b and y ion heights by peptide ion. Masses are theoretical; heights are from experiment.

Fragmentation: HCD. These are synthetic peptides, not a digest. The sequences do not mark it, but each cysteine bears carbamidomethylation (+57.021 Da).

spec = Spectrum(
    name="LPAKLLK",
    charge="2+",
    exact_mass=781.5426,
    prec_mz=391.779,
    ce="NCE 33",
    mz_array=[147.113,211.144,260.197,262.184,282.181,335.237,373.281,410.276,501.376,523.360,572.413,669.466],
    intensity_array=[21,4,11,1,2,100,16,37,18,26,48,55],
    ion=["y1","b2","y2","b5²⁺","b3","y6²⁺","y3","b4","y4","b5","y5","y6"]
)

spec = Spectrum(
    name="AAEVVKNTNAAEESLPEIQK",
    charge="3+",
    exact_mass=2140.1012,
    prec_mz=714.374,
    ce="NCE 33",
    mz_array=[143.081,147.113,272.124,275.171,307.679,371.193,388.255,464.248,470.261,499.767,517.298,614.351,727.435,813.446,814.467,836.431,927.489,943.509,998.527,1069.564,1072.552],
    intensity_array=[27,19,31,16,4,20,20,9,12,14,7,100,19,7,26,4,18,17,10,7,12],
    ion=["b2","y1","b3","y2","y5²⁺","b4","y3","b9²⁺","b5","b10²⁺","y4","y5","y6","b8","y7","y15²⁺","b9","y8","b10","b11","y9"]
)

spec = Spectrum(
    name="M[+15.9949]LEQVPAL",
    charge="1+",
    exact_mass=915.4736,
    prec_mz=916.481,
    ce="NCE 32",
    mz_array=[203.139,261.127,300.192,390.169,399.260,518.228,617.296],
    intensity_array=[2,75,39,73,9,100,46],
    ion=["y2","b2","y3","b3","y4","b4","b5"]
)

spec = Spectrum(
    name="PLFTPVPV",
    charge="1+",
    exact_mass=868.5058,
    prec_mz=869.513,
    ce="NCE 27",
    mz_array=[211.144,215.139,314.207,358.213,411.260,459.260,512.308,556.313,655.381,659.376,752.434],
    intensity_array=[17,79,2,28,33,67,16,26,100,3,4],
    ion=["b2","y2","y3","b3","y4","b4","y5","b5","b6","y6","b7"]
)

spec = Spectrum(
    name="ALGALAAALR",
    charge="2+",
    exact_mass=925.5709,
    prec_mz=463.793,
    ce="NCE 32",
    mz_array=[175.119,185.128,242.150,288.203,307.703,313.187,359.240,426.271,430.277,501.314,614.398,685.436,742.457,855.541],
    intensity_array=[7,22,30,2,1,13,5,1,18,46,34,10,100,1],
    ion=["y1","b2","b3","y2","y6²⁺","b4","y3","b5","y4","y5","y6","y7","y8","y9"]
)

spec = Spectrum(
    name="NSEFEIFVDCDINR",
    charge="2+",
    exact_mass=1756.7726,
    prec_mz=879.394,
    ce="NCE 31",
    mz_array=[175.119,202.082,289.162,331.125,402.246,478.193,607.236,677.304,720.320,792.331,891.399,1038.467,1151.551,1280.594,1427.662,1556.705],
    intensity_array=[24,31,7,36,15,9,11,31,6,46,47,100,49,27,24,5],
    ion=["y1","b2","y2","b3","y3","b4","b5","y5","b6","y6","y7","y8","y9","y10","y11","y12"]
)

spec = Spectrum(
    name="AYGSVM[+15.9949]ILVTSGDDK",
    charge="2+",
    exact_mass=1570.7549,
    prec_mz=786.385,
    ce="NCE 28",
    mz_array=[147.113,235.108,262.140,292.129,377.167,379.161,434.188,478.230,521.220,547.774,597.308,622.268,625.265,669.334,721.336,738.349,750.866,834.420,851.433,947.504,950.502,1051.549,1094.540,1193.608,1280.640,1337.662],
    intensity_array=[6,36,20,23,4,17,17,6,36,7,7,100,11,4,80,11,8,98,7,63,5,2,78,21,14,44],
    ion=["y1","b2","y2","b3","y3","b4","y4","b5","y5","y10²⁺","y11²⁺","y6","b6","y13²⁺","y7","b7","y14²⁺","y8","b8","y9","b9","b10","y10","y11","y12","y13"]
)

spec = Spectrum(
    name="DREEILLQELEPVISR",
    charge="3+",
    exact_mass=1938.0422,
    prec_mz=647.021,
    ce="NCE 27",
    mz_array=[262.151,286.182,375.235,378.698,435.240,474.303,499.269,530.221,535.796,563.791,571.356,620.333,643.305,700.399,756.389,813.483,869.473,942.525,997.531,1070.584,1126.574,1239.658,1368.701],
    intensity_array=[7,23,7,6,11,4,8,4,2,25,100,1,20,40,55,27,35,23,15,9,24,3,6],
    ion=["y2","y5²⁺","y3","b6²⁺","b7²⁺","y4","b8²⁺","b4","y9²⁺","b9²⁺","y5","b10²⁺","b5","y6","b6","y7","b7","y8","b8","y9","b9","b10","b11"]
)

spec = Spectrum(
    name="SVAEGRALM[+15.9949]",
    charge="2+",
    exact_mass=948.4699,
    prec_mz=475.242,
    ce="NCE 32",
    mz_array=[166.053,187.108,258.145,279.137,382.192,563.297,600.310,671.347,692.340,763.377,784.431],
    intensity_array=[10,39,7,2,3,35,2,2,24,100,3],
    ion=["y1","b2","b3","y2","y7²⁺","y5","b6","b7","y6","y7","b8"]
)

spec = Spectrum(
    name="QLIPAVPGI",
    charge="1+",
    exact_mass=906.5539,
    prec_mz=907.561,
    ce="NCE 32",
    mz_array=[189.123,242.150,286.176,355.234,385.245,452.287,523.324,553.334,622.392,666.419],
    intensity_array=[1,50,100,56,9,2,5,12,8,1],
    ion=["y2","b2","y3","b3","y4","b4","b5","y6","b6","y7"]
)